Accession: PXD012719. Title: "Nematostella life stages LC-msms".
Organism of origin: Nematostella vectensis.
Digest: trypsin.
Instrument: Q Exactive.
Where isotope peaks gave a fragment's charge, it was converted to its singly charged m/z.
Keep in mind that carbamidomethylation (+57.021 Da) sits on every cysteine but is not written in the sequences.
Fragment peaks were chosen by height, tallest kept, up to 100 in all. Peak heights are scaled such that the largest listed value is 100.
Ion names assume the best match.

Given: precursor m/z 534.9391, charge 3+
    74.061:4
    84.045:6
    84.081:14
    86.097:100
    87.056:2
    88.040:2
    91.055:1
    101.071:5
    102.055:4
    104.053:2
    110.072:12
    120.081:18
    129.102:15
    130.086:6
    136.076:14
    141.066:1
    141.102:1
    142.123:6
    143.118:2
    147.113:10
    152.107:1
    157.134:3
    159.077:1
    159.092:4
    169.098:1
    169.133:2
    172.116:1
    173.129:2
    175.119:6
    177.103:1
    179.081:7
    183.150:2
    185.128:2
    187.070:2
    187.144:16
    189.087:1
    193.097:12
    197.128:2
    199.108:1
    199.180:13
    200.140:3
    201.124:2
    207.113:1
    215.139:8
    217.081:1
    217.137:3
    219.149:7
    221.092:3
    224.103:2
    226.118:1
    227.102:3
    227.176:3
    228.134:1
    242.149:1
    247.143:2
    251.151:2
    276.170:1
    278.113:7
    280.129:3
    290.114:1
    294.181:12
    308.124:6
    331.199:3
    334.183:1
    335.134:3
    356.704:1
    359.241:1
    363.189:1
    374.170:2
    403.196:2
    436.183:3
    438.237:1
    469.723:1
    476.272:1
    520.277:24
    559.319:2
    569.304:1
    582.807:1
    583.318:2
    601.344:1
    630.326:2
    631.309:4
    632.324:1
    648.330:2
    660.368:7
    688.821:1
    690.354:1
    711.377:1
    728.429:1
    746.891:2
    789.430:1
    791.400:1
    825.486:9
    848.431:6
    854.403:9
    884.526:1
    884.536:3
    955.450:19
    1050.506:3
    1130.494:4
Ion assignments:
86.10	Imm-L/I
120.08	Imm-F
129.10	y1-H2O
84.08	Imm-K-NH3
199.18	a2
110.07	Imm-H
147.11	y1
84.05	Imm-E-H2O
130.09	y1-NH3
74.06	y1^2
102.06	Imm-E
1130.49	y10
227.18	b2
331.20	y3
88.04	Imm-D
688.82	y12^2
Match: LIFVTEEDHSTPSK [likely]
Observed mass: 1601.795 Da